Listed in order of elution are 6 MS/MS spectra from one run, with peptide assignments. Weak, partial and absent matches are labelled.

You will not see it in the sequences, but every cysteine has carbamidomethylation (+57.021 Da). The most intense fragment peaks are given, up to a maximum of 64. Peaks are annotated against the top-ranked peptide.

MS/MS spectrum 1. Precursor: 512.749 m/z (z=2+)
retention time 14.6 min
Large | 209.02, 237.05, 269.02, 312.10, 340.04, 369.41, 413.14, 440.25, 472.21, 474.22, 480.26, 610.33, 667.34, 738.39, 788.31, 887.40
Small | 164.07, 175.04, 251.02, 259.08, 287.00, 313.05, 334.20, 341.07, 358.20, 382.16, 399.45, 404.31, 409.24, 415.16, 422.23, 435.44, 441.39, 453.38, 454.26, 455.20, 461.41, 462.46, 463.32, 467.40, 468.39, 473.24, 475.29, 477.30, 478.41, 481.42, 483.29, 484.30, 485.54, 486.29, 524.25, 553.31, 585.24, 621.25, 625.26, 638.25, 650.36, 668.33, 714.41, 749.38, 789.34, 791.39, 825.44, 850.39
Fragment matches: 175.04 = y1, 259.08 = a3, 269.02 = b3-H2O, 287.00 = b3, 312.10 = y2, 334.20 = y6^2, 340.04 = b4-H2O, 358.20 = b4, 413.14 = y8^2, 415.16 = b5, 422.23 = y3-H2O, 440.25 = y3, 441.39 = y3 13C, 455.20 = b6-NH3, 472.21 = b6, 473.24 = b6 13C, 553.31 = y4, 585.24 = b7, 610.33 = y5, 650.36 = y6-NH3, 667.34 = y6, 668.33 = y6 13C, 738.39 = y7, 825.44 = y8, 850.39 = b9
Peptide call: [Formyl]-GNSAGGLQHR
Confidence in the match: good, 85%
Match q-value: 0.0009

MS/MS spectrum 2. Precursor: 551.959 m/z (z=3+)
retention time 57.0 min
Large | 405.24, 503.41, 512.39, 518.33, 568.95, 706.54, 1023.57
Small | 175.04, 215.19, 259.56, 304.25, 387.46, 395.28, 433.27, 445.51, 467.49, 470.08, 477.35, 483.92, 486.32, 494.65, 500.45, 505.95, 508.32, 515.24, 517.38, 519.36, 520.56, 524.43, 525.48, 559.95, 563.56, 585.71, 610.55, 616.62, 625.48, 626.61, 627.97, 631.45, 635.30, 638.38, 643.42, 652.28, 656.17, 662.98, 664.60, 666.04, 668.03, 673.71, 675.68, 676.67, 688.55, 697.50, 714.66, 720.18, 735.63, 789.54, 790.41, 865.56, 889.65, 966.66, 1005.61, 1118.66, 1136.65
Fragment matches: 215.19 = a2, 304.25 = y2, 395.28 = y7^2, 405.24 = y3, 433.27 = b7^2, 483.92 = b8^2, 503.41 = b9-H2O^2, 512.39 = b9^2, 518.33 = y4, 519.36 = y4 13C, 559.95 = b10-H2O^2, 568.95 = b10^2, 625.48 = b11^2, 631.45 = y5, 675.68 = b12^2, 688.55 = y6, 697.50 = y12-H2O^2, 706.54 = y12^2, 789.54 = y7, 865.56 = b7, 966.66 = b8, 1023.57 = b9, 1118.66 = b10-H2O, 1136.65 = b10
Peptide call: LEFHNIE[Dehydrated]TGIITER
Confidence in the match: fair, 75%
Other possibilities: LE[Dehydrated]FHNIETGIITER (speculative, 5%)
The doubt is over which residue is modified.

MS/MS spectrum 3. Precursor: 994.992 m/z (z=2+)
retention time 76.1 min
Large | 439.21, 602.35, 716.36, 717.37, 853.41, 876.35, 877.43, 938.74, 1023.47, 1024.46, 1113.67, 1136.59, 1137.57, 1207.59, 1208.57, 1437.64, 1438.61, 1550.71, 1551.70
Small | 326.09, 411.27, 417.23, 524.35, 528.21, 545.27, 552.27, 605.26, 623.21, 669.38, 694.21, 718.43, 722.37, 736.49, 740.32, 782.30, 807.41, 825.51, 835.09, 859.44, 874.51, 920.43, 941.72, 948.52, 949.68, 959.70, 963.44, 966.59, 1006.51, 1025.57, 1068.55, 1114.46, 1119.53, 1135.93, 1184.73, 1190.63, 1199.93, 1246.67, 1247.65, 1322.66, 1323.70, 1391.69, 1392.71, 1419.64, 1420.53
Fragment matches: 326.09 = b3, 411.27 = a4, 417.23 = y3, 439.21 = b4, 524.35 = a5, 528.21 = y4-NH3, 545.27 = y4, 552.27 = b5, 602.35 = y5, 716.36 = y6, 782.30 = b7, 853.41 = b8, 859.44 = y7-NH3, 876.35 = y7, 877.43 = y7 13C, 938.74 = y16^2, 948.52 = b9-H2O, 966.59 = b9, 1006.51 = y8-NH3, 1023.47 = y8, 1024.46 = y8 13C, 1113.67 = b10, 1119.53 = y9-NH3, 1136.59 = y9, 1137.57 = y9 13C, 1190.63 = y10-NH3, 1207.59 = y10, 1208.57 = y10 13C, 1322.66 = y11, 1323.70 = y11 13C, 1419.64 = y12-H2O, 1420.53 = y12-NH3, 1437.64 = y12, 1438.61 = y12 13C, 1550.71 = y13
Peptide call: LPDLIS[Formyl]DALFCNGQIER
Confidence in the match: good, 90%
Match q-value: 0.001

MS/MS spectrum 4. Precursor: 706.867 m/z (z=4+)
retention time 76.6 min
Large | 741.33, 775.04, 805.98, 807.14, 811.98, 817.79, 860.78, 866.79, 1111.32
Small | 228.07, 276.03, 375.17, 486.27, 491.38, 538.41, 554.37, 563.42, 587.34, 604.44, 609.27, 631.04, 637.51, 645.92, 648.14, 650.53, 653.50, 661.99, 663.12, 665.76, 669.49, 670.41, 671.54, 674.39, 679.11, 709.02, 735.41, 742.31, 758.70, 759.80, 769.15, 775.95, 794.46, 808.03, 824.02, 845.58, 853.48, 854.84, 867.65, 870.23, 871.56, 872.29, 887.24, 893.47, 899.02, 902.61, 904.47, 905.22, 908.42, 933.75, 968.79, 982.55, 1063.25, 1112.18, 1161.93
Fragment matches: 228.07 = b2, 375.17 = b3, 486.27 = b4-NH3, 554.37 = y4, 604.44 = b5, 645.92 = y17^3 or b12-H2O^2, 741.33 = y20^3 or b7-NH3, 769.15 = y21-H2O^3 or y21-NH3^3, 775.04 = y21^3, 807.14 = y14^2, 817.79 = y22^3, 853.48 = y7, 860.78 = y23-H2O^3 or y23-NH3^3, 866.79 = y23^3, 982.55 = y8, 1111.32 = y20^2
Peptide call: LNFQTPGMAS[Formyl]HPPIPILELADHIER
Confidence in the match: good, 85%
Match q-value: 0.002

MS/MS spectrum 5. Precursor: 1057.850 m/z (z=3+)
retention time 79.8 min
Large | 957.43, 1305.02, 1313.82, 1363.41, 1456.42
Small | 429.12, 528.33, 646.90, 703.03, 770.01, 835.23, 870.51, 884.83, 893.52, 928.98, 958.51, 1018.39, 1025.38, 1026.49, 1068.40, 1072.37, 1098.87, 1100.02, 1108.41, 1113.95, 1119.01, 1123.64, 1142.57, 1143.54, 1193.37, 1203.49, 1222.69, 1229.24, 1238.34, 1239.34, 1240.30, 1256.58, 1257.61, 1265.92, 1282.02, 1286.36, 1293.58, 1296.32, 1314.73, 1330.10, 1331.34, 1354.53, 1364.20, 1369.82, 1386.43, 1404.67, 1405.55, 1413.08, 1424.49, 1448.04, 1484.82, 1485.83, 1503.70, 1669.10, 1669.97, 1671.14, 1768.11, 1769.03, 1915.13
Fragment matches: 528.33 = b5-H2O, 703.03 = y11^2, 835.23 = b16^2, 884.83 = b17^2, 957.43 = y7, 958.51 = y7 13C, 1108.41 = b21^2, 1142.57 = y9, 1143.54 = y9 13C, 1257.61 = y10, 1305.02 = y23-H2O^2 or y23-NH3^2, 1313.82 = y23^2, 1363.41 = y24^2, 1404.67 = y11, 1405.55 = y11 13C, 1456.42 = y26^2, 1503.70 = y12, 1669.10 = b16, 1669.97 = b16 13C, 1768.11 = b17, 1915.13 = b18
Peptide call: FISVVPSNFIGHLSGLVFN[Deamidated]GQPYM[Oxidation]DQCK
Confidence in the match: fair, 80%
Other possibilities: FISVVPSNFIGHLSGLVFNGQ[Deamidated]PYM[Oxidation]DQCK (speculative, 5%)
The doubt is over which residue is modified.

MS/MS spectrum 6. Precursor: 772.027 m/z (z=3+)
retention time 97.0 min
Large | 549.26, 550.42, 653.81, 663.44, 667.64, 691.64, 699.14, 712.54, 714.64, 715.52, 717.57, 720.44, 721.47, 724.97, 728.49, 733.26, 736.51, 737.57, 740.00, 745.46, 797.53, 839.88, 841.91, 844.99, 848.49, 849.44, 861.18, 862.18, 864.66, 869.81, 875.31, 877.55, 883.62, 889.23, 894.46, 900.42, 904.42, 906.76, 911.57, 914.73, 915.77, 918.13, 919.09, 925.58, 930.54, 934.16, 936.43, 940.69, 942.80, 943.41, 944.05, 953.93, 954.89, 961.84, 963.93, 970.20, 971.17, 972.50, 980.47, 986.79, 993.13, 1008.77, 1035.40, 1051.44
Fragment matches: 549.26 = y5, 667.64 = y13^2, 733.26 = b13^2, 848.49 = y8, 849.44 = y8 13C, 930.54 = y9-NH3, 943.41 = y17^2, 980.47 = b8, 1035.40 = y19^2, 1051.44 = b9
Peptide call: DEAIYECVASNNVGEISVSTR isolated at M+1
Confidence in the match: speculative, 25%
Other possibilities: DEAIYECVASNN[Deamidated]VGEISVSTR (speculative, 20%); DEAIYECVASN[Deamidated]NVGEISVSTR (speculative, 15%)

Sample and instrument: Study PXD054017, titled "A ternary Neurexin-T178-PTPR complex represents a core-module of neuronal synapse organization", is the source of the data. Species listed for the study: Mus musculus and Rattus norvegicus. Conditions of this sample: material: brain membrane fraction; treatment: affinity purification with anti-NRX1-3; method: Orbitrap Elite, CID top10. The digest was prepared with trypsin. Dissociation method: CID. Low-resolution MS/MS; allow 0.5 m/z on fragment masses.